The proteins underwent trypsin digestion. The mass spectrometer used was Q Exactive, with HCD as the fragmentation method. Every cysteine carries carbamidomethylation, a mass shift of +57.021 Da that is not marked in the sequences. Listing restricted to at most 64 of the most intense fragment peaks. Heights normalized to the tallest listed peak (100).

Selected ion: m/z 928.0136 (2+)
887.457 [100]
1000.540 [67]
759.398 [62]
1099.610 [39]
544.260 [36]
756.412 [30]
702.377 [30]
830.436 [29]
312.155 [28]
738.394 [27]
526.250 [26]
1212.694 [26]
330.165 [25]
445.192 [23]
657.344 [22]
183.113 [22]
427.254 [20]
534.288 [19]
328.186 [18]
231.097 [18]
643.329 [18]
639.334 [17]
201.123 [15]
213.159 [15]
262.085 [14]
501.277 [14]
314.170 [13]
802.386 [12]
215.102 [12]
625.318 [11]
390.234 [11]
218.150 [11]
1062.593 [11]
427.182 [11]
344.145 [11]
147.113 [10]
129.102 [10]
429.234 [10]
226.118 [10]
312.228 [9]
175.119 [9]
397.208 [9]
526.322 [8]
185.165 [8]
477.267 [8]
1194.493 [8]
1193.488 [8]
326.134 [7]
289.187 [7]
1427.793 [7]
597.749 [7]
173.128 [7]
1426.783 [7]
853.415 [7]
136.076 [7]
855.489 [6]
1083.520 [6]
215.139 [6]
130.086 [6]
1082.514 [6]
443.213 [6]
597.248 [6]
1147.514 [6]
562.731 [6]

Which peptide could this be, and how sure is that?
VTEVDVLVIGAGPAGSTAAK
Chance of being right: 99%
Not ruled out: none

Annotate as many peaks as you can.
{"887.457": "y11+", "1000.540": "y12+", "759.398": "y9+", "1099.610": "y13+", "544.260": "b5+", "756.412": "b7+", "702.377": "y8+", "830.436": "y10+", "312.155": "b3-H2O+", "526.250": "b5-H2O+", "1212.694": "y14+", "330.165": "b3+", "445.192": "internal TEVD", "183.113": "b2-H2O+", "427.254": "internal VDVL", "534.288": "y6+", "328.186": "internal DVL", "231.097": "internal TE", "643.329": "b6+", "201.123": "b2+", "213.159": "internal VL", "314.170": "internal VDV", "215.102": "internal VD", "625.318": "b6-H2O+", "390.234": "y4+", "218.150": "y2+", "344.145": "internal EVD", "147.113": "y1+", "129.102": "y1-H2O+", "429.234": "b4+", "226.118": "internal AGP", "312.228": "internal VLV", "185.165": "internal VL-CO", "477.267": "y5+", "326.134": "internal EVD-H2O", "289.187": "y3+", "1427.793": "y16+ isotope", "173.128": "a2+", "1426.783": "y16+", "855.489": "b8+", "130.086": "y1-NH3+", "443.213": "internal EVDV"}

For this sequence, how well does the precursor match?
The computed m/z is 928.0122; the error is therefore +1.5 ppm.

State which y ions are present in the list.
y1, y2, y3, y4, y5, y6, y8, y9, y10, y11, y12, y13, y14 and y16.

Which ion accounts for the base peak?
m/z 887.457 represents y11+, namely the last 11 residues (GAGPAGSTAAK), charge 1+.

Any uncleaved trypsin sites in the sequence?
The peptide contains none.